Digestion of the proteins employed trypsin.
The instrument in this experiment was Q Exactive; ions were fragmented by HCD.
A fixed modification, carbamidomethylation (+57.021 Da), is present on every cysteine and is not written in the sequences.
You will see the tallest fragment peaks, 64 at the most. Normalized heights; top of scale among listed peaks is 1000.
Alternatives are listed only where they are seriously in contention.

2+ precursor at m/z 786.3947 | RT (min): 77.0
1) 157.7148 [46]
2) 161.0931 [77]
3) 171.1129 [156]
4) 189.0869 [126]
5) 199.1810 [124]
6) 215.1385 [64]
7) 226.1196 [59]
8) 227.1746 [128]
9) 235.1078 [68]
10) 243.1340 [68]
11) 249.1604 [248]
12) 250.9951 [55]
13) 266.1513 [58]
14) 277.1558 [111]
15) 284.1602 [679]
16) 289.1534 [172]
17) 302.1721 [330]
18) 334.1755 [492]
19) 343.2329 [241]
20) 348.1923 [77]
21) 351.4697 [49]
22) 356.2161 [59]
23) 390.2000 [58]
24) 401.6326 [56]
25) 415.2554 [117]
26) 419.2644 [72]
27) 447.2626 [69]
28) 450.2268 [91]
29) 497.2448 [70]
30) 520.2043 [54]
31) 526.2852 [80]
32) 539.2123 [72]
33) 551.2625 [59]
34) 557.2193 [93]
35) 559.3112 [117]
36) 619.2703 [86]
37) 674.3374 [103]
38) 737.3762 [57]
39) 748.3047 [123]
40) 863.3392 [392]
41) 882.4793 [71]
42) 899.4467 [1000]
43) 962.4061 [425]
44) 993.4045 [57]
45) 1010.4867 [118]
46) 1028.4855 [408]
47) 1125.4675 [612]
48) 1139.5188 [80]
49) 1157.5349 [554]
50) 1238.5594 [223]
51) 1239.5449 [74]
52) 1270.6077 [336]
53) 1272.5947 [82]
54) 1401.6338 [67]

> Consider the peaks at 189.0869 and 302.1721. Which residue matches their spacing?
The step is 113.0852; leucine or isoleucine (L/I) has residue mass 113.0841 and matches it.

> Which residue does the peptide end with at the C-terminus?
Lysine, symbol K.

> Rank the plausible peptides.
  STLLEEPQDSEPVK, probability 99%

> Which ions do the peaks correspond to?
899.4467: y8
284.1602: b3-18
1157.5349: y10
1028.4855: y9
1270.6077: y11
302.1721: b3
343.2329: y3
227.1746: internal LL
189.0869: b2
199.1810: internal LL-28
1010.4867: y9-18
415.2554: b4
559.3112: y5
674.3374: y6
557.2193: internal PQDSE
450.2268: y8^2
1139.5188: y10-18
526.2852: b5-18
161.0931: a2
243.1340: internal LE
215.1385: internal TL
356.2161: internal LLE
226.1196: internal PQ
Looks chimeric with: VAYIYVDENDNEK/2 at m/z 786.36, with b2 171.1129, b3 334.1755, y3 390.2000, b4 447.2626, y5 619.2703, y7 863.3392, y8 962.4061, y9 1125.4675, y10 1238.5594